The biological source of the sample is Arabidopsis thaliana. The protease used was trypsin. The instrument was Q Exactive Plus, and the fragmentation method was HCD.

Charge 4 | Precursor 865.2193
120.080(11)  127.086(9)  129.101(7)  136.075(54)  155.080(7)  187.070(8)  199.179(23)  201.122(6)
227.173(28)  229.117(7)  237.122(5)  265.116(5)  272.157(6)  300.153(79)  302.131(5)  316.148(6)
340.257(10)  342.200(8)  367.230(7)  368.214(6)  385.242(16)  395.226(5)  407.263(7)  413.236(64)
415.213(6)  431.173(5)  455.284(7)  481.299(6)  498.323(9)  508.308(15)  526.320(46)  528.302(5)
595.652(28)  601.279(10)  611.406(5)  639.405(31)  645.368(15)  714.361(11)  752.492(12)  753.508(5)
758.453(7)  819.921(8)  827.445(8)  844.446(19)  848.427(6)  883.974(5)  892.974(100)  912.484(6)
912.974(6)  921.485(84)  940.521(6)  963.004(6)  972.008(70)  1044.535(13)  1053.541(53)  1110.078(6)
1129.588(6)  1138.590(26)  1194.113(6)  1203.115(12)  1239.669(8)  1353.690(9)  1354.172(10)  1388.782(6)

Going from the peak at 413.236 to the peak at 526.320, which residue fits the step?
Peak-to-peak difference 113.084; matches leucine or isoleucine (L/I), residue mass 113.084.

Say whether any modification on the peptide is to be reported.
Yes, list a diglycine remnant of ubiquitin on K24.

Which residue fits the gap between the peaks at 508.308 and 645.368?
Taking the difference yields 137.060, in agreement with histidine (H), residue mass 137.059.

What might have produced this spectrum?
ADLLILLSDVEGLYTGPPSDSTSK[+114.0429]LIHTFIK
P(correct): 0.99

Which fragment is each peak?
407.263 y(3) +FIK, 508.308 y(4) +T, 645.368 y(5) +H, 758.453 y(6) +I, 1388.782 y(11), 844.446 y(14)++ +PSD, 892.974 y(15)++ +P, 595.652 y(15)+++, 921.485 y(16)++ +G, 972.008 y(17)++ +T, 1053.541 y(18)++ +Y, 1110.078 y(19)++ +L, 1138.590 y(20)++ +G, 1203.115 y(21)++ +E, 187.070 b(2) +AD, 300.153 b(3) +L, 413.236 b(4) +L, 526.320 b(5) +I, 639.405 b(6) +L, 752.492 b(7) +L, 1239.669 b(12), 129.101 y(1)-H2O, 883.974 y(15)-H2O++, 912.484 y(16)-H2O++, 912.974 y(16)-NH3++, 963.004 y(17)-H2O++, 1044.535 y(18)-H2O++, 1194.113 y(21)-H2O++, 395.226 b(4)-H2O, 272.157 a(3), 385.242 a(4), 498.323 a(5), 611.406 a(6), 127.086 int(GP-CO), 155.080 int(GP), 199.179 int(LL-CO), 201.122 int(LS), 227.173 int(LL), 229.117 int(DL), 237.122 int(YT-CO), 265.116 int(YT), 302.131 int(SDV), 316.148 int(LSD), 340.257 int(LLI), 342.200 int(DLL), 415.213 int(LSDV), 431.173 int(SDVE), 455.284 int(DLLI), 120.080 immonium F, 136.075 immonium Y